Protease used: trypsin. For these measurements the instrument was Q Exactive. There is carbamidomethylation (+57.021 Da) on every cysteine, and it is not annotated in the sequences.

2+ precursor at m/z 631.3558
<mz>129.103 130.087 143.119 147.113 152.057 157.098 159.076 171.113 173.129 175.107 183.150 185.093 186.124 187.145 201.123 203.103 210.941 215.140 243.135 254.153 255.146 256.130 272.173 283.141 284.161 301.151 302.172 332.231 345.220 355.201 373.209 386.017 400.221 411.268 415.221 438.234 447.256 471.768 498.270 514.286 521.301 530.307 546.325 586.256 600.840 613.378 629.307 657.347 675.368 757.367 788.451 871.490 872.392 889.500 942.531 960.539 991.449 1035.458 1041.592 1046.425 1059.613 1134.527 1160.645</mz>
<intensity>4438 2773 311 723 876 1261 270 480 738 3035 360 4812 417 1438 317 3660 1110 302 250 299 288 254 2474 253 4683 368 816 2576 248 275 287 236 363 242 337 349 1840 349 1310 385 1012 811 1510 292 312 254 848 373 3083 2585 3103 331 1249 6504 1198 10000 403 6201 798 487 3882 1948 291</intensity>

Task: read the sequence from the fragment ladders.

The precursor appears at m/z 631.3558 with charge 2+; its neutral mass is 1260.697 Da.

The y ladder begins at 19.018 (water plus a proton) and is read from the C-terminus:
y1 147.113: +128.095 = K
y3 332.231: +185.118 = maybe G + K; order not shown
y4 447.256: +115.025 = D
y5 546.325: +99.069 = V
y6 675.368: +129.043 = E
y7 788.451: +113.083 = L/I
y8 889.500: +101.049 = T
y9 960.539: +71.039 = A
y10 1059.613: +99.074 = V
y11 1160.645: +101.032 = T
Delta (MH+ - last y): 101.06 = T

Beginning at a proton (1.007), read the b ions from the N-terminus:
b2 203.103: +202.096 = maybe A + M, or T + T; order not shown
b3 302.172: +99.069 = V
b4 373.209: +71.037 = A

What the steps support is TTVATLEVD<gap 185.118>K; they leave the rest open. I and L are not distinguished.

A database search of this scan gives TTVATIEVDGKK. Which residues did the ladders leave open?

Gap 185.118 -> GK (185.116)
The whole peptide comes to 1260.693 Da, against 1260.697 measured.

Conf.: almost certain
Annotation: 129.103: y(1)-H2O; 130.087: y(1)-NH3; 143.119: int. VA-CO; 147.113: y(1); 171.113: int. VA; 173.129: int. TV-CO; 175.107: a(2); 185.093: b(2)-H2O; 186.124: int. GK; 187.145: int. TI-CO; 201.123: int. TV; 203.103: b(2); 215.140: int. TI; 243.135: int. IE; 284.161: b(3)-H2O; 301.151: int. DGK; 302.172: b(3); 332.231: y(3); 355.201: b(4)-H2O; 373.209: b(4); 400.221: int. VDGK; 415.221: int. ATIE; 447.256: y(4); 471.768: y(9)-H2O²⁺; 521.301: y(10)-H2O²⁺; 530.307: y(10)²⁺; 546.325: y(5); 675.368: y(6); 788.451: y(7); 871.490: y(8)-H2O; 889.500: y(8); 942.531: y(9)-H2O; 960.539: y(9); 1041.592: y(10)-H2O; 1059.613: y(10); 1160.645: y(11)